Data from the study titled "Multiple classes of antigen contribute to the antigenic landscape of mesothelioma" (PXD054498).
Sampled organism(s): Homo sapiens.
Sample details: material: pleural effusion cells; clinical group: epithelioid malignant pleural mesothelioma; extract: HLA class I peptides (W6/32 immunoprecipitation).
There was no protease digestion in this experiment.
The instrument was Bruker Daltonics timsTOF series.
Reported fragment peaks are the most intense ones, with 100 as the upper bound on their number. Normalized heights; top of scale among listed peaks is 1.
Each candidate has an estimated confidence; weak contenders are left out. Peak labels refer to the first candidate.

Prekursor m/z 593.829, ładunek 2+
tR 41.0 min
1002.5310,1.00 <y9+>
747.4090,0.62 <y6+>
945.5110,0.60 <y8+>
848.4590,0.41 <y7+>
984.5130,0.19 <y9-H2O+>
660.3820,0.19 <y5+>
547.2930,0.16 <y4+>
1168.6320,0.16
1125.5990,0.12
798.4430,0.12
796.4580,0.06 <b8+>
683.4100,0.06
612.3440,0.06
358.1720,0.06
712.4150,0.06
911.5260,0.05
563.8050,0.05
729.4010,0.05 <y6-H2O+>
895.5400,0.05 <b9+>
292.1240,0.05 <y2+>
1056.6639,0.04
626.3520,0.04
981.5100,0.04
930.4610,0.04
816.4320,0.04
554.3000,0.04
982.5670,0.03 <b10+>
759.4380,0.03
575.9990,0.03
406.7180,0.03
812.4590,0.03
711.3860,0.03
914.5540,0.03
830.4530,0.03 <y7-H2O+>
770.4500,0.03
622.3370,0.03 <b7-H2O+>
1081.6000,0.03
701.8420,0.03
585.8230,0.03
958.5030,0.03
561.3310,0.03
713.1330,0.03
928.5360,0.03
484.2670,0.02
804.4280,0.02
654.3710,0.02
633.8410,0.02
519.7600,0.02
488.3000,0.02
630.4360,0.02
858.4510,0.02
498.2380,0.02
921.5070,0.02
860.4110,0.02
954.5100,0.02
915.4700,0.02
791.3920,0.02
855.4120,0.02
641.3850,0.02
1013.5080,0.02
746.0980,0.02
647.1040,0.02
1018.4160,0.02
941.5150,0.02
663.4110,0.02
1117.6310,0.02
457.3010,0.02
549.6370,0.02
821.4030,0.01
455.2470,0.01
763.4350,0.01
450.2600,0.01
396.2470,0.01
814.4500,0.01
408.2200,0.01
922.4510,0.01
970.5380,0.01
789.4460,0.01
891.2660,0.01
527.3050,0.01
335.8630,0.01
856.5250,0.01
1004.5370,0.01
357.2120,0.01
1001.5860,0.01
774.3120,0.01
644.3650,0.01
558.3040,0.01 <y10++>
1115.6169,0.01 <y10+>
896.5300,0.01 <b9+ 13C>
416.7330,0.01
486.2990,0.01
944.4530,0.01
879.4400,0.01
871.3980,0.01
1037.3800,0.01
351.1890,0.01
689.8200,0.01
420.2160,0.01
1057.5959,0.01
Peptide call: ALGPTSLRVSW
Est. probability: 0.99
PTMs: none; Formula: C54H87N15O15; Bonds covered: 10 of 10; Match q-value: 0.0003; From protein: Integrin beta-4 (ITGB4, P16144); Protein's organism: Homo sapiens; Precursor neutral mass: 1185.643 Da